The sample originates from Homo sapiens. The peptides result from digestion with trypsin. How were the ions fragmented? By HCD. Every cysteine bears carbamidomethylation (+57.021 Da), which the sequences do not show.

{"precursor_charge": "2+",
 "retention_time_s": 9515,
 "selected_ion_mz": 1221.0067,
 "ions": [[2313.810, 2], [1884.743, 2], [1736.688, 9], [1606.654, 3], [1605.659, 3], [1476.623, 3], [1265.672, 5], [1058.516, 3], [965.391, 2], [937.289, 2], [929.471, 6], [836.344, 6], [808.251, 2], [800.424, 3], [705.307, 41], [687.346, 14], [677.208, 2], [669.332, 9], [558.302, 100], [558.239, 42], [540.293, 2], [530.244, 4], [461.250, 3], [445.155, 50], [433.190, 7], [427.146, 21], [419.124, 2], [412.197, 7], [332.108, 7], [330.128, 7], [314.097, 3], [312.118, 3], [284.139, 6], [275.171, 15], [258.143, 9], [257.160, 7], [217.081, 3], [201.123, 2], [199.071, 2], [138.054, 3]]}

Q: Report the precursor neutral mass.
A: 2439.999 Da; that is (m/z − 1.00728) times 2.

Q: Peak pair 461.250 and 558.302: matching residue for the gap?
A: The gap amounts to 97.052; the matching residue is proline (P) at residue mass 97.053.

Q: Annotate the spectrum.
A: y4 = 558.302, b4 = 445.155, b5 = 558.239, b6 = 705.307, b4-H2O = 427.146, y2 = 275.171, y5 = 687.346, y5-H2O = 669.332, y2-NH3 = 258.143, int(PWQ) = 412.197, y2-H2O = 257.160, int(DTD) = 332.108, b3 = 330.128, b7 = 836.344, int(PW) = 284.139, y7 = 929.471, a5 = 530.244, y12 13C = 1606.654, int(DTD-H2O) = 314.097, y8 = 1058.516, b3-H2O = 312.118, int(DT) = 217.081, y3 = 461.250, y11 = 1476.623, y12 = 1605.659, y6 = 800.424, int(ECE) = 419.124, int(DT-H2O) = 199.071, b8 = 965.391, y4-H2O = 540.293

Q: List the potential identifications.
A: [Acetyl]-ADTDLFMECEEEELEPWQK [99%]

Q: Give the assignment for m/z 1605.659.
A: That's y12 at m/z 1605.659, in other words the last 12 residues (ECEEEELEPWQK), charge 1+.